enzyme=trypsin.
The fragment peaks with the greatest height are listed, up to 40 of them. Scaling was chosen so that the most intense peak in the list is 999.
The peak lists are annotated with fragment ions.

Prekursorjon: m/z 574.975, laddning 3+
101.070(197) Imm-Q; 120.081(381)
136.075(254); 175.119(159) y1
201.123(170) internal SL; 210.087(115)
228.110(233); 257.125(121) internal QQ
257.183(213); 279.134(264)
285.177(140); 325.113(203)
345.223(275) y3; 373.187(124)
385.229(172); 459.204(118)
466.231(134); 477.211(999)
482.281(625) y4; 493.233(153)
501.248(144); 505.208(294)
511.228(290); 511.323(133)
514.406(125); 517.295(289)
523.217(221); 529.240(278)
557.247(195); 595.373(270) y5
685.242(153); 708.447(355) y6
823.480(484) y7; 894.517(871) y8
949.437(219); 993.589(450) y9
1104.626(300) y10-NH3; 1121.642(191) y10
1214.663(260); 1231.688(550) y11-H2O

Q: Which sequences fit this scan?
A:
#1 DGTSLQQVADLIHGLR	99%